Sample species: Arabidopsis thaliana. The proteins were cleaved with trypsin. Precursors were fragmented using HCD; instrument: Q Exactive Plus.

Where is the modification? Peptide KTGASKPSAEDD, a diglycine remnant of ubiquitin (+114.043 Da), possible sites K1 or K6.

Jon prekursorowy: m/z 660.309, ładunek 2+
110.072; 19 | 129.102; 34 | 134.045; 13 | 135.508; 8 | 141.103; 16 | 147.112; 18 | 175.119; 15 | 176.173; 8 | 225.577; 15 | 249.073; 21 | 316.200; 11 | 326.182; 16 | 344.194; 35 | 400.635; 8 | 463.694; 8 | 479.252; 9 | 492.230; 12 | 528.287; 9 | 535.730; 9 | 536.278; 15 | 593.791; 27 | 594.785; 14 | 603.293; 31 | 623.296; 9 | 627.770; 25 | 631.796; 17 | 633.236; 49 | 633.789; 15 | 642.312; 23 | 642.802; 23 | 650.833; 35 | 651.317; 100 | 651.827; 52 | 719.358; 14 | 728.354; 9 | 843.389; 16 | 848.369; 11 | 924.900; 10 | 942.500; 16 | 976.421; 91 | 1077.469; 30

The fragment evidence, y8 at 848.369, y10 at 976.421 and y11 at 1077.469, agrees with K1 but not with K6. The peptide is K[+114.0429]TGASKPSAEDD; the site is K1.

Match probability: 99%
Fragment assignments: y1 = 134.045, y2 = 249.073, y6 = 633.236, y8 = 848.369, y10 = 976.421, y11 = 1077.469, b2 = 344.194, b9 = 942.500, b10++ = 536.278, b11++ = 593.791, b2-H2O = 326.182, a2 = 316.200